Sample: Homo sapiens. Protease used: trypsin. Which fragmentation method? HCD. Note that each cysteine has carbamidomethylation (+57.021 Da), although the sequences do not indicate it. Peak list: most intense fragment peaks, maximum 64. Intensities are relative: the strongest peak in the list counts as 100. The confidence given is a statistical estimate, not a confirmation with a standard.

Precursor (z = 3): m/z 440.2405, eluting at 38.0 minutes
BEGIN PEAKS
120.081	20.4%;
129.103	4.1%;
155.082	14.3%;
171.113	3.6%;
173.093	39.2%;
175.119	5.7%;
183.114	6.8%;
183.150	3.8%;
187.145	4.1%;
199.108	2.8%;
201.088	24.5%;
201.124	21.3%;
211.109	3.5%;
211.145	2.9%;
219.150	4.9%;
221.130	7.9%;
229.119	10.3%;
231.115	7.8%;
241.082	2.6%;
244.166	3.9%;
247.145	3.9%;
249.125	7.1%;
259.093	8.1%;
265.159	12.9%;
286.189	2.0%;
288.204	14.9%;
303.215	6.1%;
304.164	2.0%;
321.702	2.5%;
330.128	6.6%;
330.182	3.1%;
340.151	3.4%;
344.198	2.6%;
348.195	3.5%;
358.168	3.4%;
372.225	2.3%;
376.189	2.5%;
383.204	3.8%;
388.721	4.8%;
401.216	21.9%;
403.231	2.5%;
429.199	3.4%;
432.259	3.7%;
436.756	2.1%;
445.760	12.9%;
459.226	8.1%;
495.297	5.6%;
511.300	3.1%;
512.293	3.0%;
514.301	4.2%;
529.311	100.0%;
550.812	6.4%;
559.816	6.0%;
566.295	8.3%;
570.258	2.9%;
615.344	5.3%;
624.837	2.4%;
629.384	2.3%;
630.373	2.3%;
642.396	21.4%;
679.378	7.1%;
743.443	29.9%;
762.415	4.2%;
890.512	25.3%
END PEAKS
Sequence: AEEVFTLPERK
Estimated confidence: 99%
Competing matches: none in contention
Formula: C59H95N15O19 | Calculated monoisotopic mass: 1317.6929 Da | Cleavages seen: 8 of 10 | Taxon: Homo sapiens | Neutral mass: 1317.700 Da | Stretches of unproven order: A1-E2, R10-K11
Assignments: Imm-F at 120.081 | y1-H2O+ at 129.103 | a2+ at 173.093 | int(LP-CO) at 183.150 | b2+ at 201.088 | int(EV-CO) at 201.124 | int(EV-H2O) at 211.109 | int(LP) at 211.145 | int(VF-CO) at 219.150 | int(FT-CO) at 221.130 | int(EV) at 229.119 | int(FT-H2O) at 231.115 | int(EE-H2O) at 241.082 | int(VF) at 247.145 | int(FT) at 249.125 | int(EE) at 259.093 | y4++ at 265.159 | y2-NH3+ at 286.189 | y2+ at 303.215 | y5++ at 321.702 | b3+ at 330.128 | int(VFT-H2O) at 330.182 | int(VFT) at 348.195 | y6++ at 372.225 | int(EVF) at 376.189 | int(PER) at 383.204 | b4+ at 429.199 | y3+ at 432.259 | y7-H2O++ at 436.756 | y7++ at 445.760 | y8++ at 495.297 | y4-H2O+ at 511.300 | y4+ at 529.311 | y9-H2O++ at 550.812 | y9++ at 559.816 | y5+ at 642.396 | y6+ at 743.443 | y7+ at 890.512